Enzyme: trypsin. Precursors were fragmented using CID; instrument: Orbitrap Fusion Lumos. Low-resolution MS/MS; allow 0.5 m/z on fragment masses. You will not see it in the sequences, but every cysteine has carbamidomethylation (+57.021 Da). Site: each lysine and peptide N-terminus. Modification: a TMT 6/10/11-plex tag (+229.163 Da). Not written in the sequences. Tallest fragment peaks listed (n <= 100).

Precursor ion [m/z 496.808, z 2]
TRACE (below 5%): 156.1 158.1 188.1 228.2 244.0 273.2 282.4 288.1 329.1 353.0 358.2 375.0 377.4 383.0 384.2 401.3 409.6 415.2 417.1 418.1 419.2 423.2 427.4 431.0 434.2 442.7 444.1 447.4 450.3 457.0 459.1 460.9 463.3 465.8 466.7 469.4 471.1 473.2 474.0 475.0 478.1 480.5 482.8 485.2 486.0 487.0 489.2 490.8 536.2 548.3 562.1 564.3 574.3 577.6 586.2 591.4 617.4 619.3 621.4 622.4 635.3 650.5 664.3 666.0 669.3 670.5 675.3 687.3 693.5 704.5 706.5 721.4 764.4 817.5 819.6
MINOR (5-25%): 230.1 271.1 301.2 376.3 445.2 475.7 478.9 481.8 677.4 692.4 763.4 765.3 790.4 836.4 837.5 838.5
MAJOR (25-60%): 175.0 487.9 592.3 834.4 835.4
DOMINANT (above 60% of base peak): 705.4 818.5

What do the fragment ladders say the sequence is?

A neutral mass of 991.601 Da follows from the precursor at m/z 496.808 with charge 2+.

y series, reading in from the C-terminus, initial value water plus a proton (19.018):
y1 175.0: +156.0 = R
y2 288.1: +113.1 = L/I
y4 548.3: +260.2 = a gap that could be E + M, or F + L/I, or L/I + M(+15.99), or P + Y
y5 635.3: +87.0 = S
y6 692.4: +57.1 = G
What is left from the last y ion to MH+: 300.2 = A with the terminal +229.16

b series, read from the N-terminus, beginning at a proton (1.007):
b1 301.2: +300.2 = A with the terminal +229.16
b3 445.2: +144.0 = a gap that could be G + S
b4 592.3: +147.1 = F
b5 705.4: +113.1 = L/I
b6 818.5: +113.1 = L/I
What is left from the last b ion to MH+ less water: 156.1 = R

The match is AGSFLIR (calculated mass 991.602 Da). The ladders do not distinguish L from I.

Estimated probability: 99%
Annotation:
- 158.1: y1-NH3
- 175.0: y1
- 271.1: y2-NH3
- 273.2: a1
- 288.1: y2
- 301.2: b1
- 384.2: y3-NH3
- 445.2: b3
- 487.9: precursor-H2O²⁺
- 548.3: y4
- 592.3: b4
- 617.4: y5-H2O
- 635.3: y5
- 692.4: y6
- 693.5: y6 M+1
- 705.4: b5
- 706.5: b5 M+1
- 790.4: a6
- 818.5: b6
- 819.6: b6 M+1